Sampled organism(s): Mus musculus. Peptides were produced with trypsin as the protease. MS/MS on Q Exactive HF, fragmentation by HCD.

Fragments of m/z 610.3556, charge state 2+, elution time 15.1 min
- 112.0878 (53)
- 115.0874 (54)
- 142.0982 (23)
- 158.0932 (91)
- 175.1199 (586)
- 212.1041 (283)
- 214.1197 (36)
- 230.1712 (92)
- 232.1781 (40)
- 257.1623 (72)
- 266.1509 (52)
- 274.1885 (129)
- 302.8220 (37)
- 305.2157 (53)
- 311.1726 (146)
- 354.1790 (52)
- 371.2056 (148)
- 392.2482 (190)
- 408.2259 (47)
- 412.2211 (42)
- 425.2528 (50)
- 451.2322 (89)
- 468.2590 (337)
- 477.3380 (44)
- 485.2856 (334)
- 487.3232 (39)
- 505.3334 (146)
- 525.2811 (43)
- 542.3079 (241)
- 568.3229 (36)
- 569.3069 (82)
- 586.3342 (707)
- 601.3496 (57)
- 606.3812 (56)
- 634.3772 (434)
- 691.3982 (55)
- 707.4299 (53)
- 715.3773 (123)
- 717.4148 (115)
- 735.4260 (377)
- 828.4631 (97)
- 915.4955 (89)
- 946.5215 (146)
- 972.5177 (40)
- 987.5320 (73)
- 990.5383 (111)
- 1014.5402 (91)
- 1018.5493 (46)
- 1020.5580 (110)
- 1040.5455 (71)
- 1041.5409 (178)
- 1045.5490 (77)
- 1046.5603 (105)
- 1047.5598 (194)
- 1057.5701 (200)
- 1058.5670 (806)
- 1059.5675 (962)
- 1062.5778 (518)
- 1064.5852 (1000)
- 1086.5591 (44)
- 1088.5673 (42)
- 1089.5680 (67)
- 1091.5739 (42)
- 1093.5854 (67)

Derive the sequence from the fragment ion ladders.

Given a precursor m/z of 610.3556 and a charge of 2+, the neutral mass equals 1218.697 Da.

The y-ion series, read from the C-terminus, with a start of 19.018 (water plus a proton):
y1 175.1199: +156.1021 = R
y2 274.1885: +99.0686 = V
y4 485.2856: +211.0971 = a gap (could be N + P, in either order)
y5 586.3342: +101.0486 = T
y6 715.3773: +129.0431 = E
y7 828.4631: +113.0858 = L/I
What remains between the final y ion and the whole peptide (MH+)? 391.24 = S with the terminal +304.21

b fragments, read from the N-terminus, starting with one proton (1.007):
b1 392.2482: +391.2409 = S with the terminal +304.21
b2 505.3334: +113.0852 = L/I
b3 634.3772: +129.0438 = E
b4 735.4260: +101.0488 = T
b6 946.5215: +211.0955 = a gap (could be N + P, in either order)
Remaining mass between the last b ion and MH+ - H2O: 255.17 = a gap (could be R + V, in either order)

The steps fix [+304.2071]-SLET{211.0955}VR, where a mass stands for residues that they leave open. Each L may be isoleucine.

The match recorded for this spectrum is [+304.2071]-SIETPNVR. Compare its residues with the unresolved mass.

The gap of 211.0955 is PN, calculated 211.096.
Peptide mass: 1218.689 Da (calculated).

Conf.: almost certain, 99%
Fragment ions:
  586.3342 y5
  175.1199 y1
  634.3772 b3
  735.4260 b4
  468.2590 y4-17
  485.2856 y4
  212.1041 int. PN
  392.2482 b1
  371.2056 y3-17
  311.1726 int. PNV
  946.5215 b6
  505.3334 b2
  274.1885 y2
  715.3773 y6
  717.4148 b4-18
  828.4631 y7
  158.0932 y1-17
  569.3069 y5-17
  257.1623 y2-17
  601.3496 precursor-18(2+)
  606.3812 a3
  305.2157 intact tag
  707.4299 a4
  112.0878 imm(R-17)
  477.3380 a2
  412.2211 int. TPNV
  487.3232 b2-18
  214.1197 int. NV
  568.3229 y5-18